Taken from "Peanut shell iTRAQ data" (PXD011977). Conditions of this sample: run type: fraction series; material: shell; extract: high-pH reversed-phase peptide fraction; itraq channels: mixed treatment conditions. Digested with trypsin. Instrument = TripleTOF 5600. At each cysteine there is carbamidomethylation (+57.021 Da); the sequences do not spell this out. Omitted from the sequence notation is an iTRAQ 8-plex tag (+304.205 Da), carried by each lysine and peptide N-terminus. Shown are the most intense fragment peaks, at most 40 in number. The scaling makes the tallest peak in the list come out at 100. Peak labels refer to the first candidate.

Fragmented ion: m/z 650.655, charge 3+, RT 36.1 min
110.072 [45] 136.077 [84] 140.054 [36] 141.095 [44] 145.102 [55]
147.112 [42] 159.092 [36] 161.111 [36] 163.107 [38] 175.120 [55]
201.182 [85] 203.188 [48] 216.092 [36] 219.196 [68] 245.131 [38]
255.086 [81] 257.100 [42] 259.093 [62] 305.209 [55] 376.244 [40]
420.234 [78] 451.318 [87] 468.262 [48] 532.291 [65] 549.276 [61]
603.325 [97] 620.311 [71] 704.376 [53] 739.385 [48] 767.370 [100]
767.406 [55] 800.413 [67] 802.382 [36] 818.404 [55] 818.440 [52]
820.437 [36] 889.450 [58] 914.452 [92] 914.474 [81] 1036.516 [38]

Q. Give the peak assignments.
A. y6 603.325 | b5 914.452 | b1 420.234 | b3 620.311 | y8-H2O 800.413 | y5 532.291 | b2 549.276 | y9 889.450 | y1 175.120 | y8 818.404 | y7 704.376 | y10 1036.516

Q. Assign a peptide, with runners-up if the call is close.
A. N(+0.98)EAFFFANTAAQASR
Estimated probability: 99%

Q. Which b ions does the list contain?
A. b1, b2, b3 and b5.

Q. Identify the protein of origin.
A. 5-methyltetrahydropteroyltriglutamate--homocysteine S-methyltransferase (Ahy_B06g084100, A0A444YR86), residues 411 to 425.